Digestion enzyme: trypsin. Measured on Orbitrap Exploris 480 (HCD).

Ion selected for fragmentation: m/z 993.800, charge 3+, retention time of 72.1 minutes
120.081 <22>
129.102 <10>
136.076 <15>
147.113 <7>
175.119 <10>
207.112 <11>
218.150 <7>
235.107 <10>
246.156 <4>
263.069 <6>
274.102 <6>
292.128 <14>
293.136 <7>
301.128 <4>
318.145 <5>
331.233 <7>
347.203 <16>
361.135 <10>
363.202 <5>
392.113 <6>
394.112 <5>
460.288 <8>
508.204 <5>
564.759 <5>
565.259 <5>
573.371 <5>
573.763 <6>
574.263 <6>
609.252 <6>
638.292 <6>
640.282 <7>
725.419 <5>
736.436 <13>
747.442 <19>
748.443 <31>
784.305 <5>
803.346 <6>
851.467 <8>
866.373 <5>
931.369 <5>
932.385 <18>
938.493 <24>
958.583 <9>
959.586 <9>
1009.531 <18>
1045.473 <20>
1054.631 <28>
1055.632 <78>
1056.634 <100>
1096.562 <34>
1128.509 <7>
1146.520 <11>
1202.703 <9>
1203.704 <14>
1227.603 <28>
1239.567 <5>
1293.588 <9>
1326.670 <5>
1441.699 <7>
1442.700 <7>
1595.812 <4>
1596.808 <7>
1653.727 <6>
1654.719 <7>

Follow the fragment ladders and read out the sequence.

For precursor m/z 993.800 and charge 3+: neutral mass 2978.378 Da.

For the y series, read from the C-terminus and start from water plus a proton (19.018):
y1 175.119: +156.101 = R
y2 246.156: +71.037 = A
y3 347.203: +101.047 = T
y4 460.288: +113.085 = L/I
y5 573.371: +113.083 = L/I
y6 736.436: +163.065 = Y
y7 851.467: +115.031 = D
y8 938.493: +87.026 = S
y9 1009.531: +71.038 = A
y10 1096.562: +87.031 = S
y11 1227.603: +131.041 = M
y12 1326.670: +99.067 = V
y13 1441.699: +115.029 = D
From the final y ion to the whole peptide (MH+): 1537.69 = a stretch that the mass alone does not identify

b ladder, starting at 1.007 for a proton, read from the N-terminus:
b2 301.128: +300.121 = a gap that fits H + Y, or N + W (order open)
b? 640.282: +339.154 = a stretch that the mass alone does not identify
b? 803.346: +163.064 = Y
b? 932.385: +129.039 = E
b? 1045.473: +113.088 = L/I
b? 1146.520: +101.047 = T
b? 1293.588: +147.068 = F
b? 1653.727: +360.139 = a stretch that the mass alone does not identify

Given the precursor mass, the b ion at 1293.588 and the y ion at 1441.699 break bonds that are 245.11 apart: a stretch that the mass alone does not identify

Reading, N- to C-terminus: <gap 300.121><gap 339.154>YELTF<gap 245.11>DVMSASDYLLTAR (unresolved stretches are given as masses). I and L are not distinguished.

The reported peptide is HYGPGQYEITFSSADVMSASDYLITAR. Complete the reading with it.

300.121: HY, 300.122 by calculation
339.154: GPGQ, 339.154 by calculation
245.11: SSA, 245.101 by calculation
Peptide mass: 2978.376 Da (calculated).

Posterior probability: 99%
Fragment assignments: immonium F (120.081); immonium Y (136.076); y1 (175.119); internal FS-CO (207.112); internal FS (235.107); y2 (246.156); internal SAD (274.102); internal QY (292.128); b2 (301.128); internal YGP (318.145); y3 (347.203); internal SSAD (361.135); y4 (460.288); b10-H2O^2 (564.759); b10-H2O^2+i (565.259); y5 (573.371); b10^2 (573.763); b10^2+i (574.263); b11-H2O^2 (638.292); b6 (640.282); y6 (736.436); b7 (803.346); y7 (851.467); b8 (932.385); y8 (938.493); y9 (1009.531); b9 (1045.473); y10 (1096.562); b10-H2O (1128.509); b10 (1146.520); y11 (1227.603); b11 (1293.588); y12 (1326.670); y13 (1441.699); y13+i (1442.700); b15 (1653.727); b15+i (1654.719)